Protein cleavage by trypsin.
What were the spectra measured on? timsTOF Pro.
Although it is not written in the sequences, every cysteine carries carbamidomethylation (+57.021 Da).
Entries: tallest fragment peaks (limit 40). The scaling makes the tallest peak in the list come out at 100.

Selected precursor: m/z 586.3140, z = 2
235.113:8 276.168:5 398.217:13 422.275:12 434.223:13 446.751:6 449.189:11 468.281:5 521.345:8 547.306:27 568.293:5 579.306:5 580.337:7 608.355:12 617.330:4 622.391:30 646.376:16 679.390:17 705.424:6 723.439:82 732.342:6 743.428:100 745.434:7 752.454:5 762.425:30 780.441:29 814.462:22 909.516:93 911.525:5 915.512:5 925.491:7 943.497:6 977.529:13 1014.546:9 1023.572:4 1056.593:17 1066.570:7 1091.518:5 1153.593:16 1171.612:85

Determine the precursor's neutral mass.
The value is 1170.613 Da, the product of (m/z − 1.00728) and 2.

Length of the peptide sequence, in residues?
The peptide has 9 residues.

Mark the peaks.
- y7, 909.516
- precursor, 1171.612
- y6, 723.439
- y5, 622.391
- y8, 1056.593
- y3, 422.275
- y4, 521.345
- y7-NH3^2, 446.751
- y6-H2O, 705.424
- b6-H2O, 732.342

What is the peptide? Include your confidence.
DFWTTVFKK [0.99]
Likely also present: IHFPLATYAPVISAEK (3+), giving b3 398.217, y4 434.223, y5 547.306, b5 608.355, y6 646.376, b6 679.390, y7 743.428, b7 780.441, y8 814.462, b8 943.497, y9 977.529, b9 1014.546